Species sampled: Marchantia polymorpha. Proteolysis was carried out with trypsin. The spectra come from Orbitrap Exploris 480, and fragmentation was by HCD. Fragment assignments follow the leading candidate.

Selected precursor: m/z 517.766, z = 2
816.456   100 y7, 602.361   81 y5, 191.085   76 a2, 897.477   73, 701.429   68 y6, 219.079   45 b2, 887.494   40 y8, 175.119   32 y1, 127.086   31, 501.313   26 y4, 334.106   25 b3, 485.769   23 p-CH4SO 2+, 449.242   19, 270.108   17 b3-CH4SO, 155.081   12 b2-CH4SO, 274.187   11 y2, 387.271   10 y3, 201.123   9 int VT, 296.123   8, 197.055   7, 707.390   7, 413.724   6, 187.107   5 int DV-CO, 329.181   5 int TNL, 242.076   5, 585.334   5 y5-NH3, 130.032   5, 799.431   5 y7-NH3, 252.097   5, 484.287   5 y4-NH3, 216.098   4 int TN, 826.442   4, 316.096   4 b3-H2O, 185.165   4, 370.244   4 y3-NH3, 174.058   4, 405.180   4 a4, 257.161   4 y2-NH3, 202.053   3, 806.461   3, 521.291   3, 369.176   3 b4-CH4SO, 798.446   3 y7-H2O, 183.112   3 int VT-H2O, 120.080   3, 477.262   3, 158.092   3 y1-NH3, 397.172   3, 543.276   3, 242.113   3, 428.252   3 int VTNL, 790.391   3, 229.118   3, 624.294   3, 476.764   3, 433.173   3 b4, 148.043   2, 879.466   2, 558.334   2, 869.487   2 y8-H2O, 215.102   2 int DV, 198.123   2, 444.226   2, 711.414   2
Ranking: {"M[Oxidation]ADVTNLVR": "99%"}
PTMs: oxidation on M1
Chemical formula: C42H75N13O15S
Calculated mass: 1033.5226 Da
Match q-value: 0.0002
Measured neutral mass: 1033.517 Da
Stretches of unproven order: none